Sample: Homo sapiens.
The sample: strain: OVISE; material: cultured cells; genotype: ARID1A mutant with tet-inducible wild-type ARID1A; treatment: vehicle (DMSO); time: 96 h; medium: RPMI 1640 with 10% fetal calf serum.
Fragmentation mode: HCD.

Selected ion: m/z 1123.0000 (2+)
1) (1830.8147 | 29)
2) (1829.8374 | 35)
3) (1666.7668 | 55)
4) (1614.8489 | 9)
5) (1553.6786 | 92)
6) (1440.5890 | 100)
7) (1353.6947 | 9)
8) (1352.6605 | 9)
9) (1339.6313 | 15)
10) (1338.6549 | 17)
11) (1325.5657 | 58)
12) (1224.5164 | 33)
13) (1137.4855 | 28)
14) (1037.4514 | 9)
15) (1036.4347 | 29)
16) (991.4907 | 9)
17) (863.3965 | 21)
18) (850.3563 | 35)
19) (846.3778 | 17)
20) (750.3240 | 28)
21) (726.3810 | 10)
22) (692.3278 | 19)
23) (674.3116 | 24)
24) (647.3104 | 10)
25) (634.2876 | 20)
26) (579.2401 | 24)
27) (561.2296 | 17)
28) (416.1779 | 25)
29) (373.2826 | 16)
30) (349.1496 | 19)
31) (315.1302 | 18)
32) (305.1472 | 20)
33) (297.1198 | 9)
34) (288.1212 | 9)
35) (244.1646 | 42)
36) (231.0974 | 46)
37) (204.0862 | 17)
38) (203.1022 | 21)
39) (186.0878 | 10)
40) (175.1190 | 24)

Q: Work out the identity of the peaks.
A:
244.1646,y2
634.2876,y5
850.3563,y7
1036.4347,y8
1137.4855,y9
1224.5164,y10
1325.5657,y11
1440.5890,y12
1553.6786,y13
1666.7668,y14
1829.8374,y15
231.0974,b2
288.1212,b3
416.1779,b4
579.2401,b5
692.3278,b6
561.2296,b5-18
674.3116,b6-18
203.1022,a2
186.0878,int(GQ)
297.1198,int(EGQ-18)
315.1302,int(EGQ)
349.1496,int(GQY)

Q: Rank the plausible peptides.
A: TEGQYLLDTSTWSEC[+57.0215]TEPK, probability 0.99